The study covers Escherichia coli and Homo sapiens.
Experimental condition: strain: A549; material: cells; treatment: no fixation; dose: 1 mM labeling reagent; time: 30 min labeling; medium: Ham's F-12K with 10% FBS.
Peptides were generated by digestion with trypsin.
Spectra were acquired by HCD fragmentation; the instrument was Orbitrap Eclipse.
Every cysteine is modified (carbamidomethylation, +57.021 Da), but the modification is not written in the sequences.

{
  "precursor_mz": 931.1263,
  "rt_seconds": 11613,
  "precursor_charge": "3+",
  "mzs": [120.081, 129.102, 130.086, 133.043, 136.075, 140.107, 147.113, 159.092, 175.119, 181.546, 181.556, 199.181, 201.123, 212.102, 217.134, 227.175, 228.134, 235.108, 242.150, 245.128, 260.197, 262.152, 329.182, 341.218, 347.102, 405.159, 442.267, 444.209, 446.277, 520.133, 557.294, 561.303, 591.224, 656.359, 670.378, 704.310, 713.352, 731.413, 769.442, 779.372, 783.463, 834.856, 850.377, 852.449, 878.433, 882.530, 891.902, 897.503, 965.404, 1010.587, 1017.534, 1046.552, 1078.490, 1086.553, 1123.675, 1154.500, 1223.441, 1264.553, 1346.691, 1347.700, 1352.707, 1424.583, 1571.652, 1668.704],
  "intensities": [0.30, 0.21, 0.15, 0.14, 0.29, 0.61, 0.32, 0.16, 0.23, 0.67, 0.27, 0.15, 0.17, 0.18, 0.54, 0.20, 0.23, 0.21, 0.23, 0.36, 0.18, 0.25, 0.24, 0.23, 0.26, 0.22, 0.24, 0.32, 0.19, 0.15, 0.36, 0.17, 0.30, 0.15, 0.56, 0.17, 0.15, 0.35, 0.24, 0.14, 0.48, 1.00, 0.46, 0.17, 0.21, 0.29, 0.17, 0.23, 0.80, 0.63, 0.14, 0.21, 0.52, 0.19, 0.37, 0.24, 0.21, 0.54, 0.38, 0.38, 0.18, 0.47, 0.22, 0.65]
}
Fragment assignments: 147.113 y1, 260.197 y2, 446.277 y3, 561.303 y4, 850.377 y6, 965.404 y7, 1078.490 y8, 1264.553 y10, 1424.583 y11, 1571.652 y12, 1668.704 y13, 834.856 y13 2+, 227.175 b2, 670.378 b6, 783.463 b7, 882.530 b8, 1010.587 b9, 1123.675 b10, 129.102 y1-H2O, 130.086 y1-NH3, 199.181 a2, 217.134 int(PF-CO), 228.134 int(VQ), 242.150 int(GK[Propionyl]), 245.128 int(PF), 329.182 int(SGK[Propionyl]), 341.218 int(IVQ), 347.102 int(CGE), 405.159 int(PFC), 442.267 int(SGK[Propionyl]I), 444.209 int(DSGK[Propionyl]), 520.133 int(DCED), 591.224 int(PFCGE), 704.310 int(PFCGEI), 120.081 Imm-F, 133.043 Imm-C(cam), 159.092 Imm-W
Candidate: ILDSGK[Propionyl]IVQIPFCGEIDCEDWIK
Reliability: probable, 90%
Modifications: propionylation on K6
Molecular formula: C125H195N29O39S2
Monoisotopic mass: 2790.3608 Da
Precursor error: -1.3 ppm
Bond coverage: 16 of 22
Organism: Homo sapiens
Precursor neutral mass: 2790.357 Da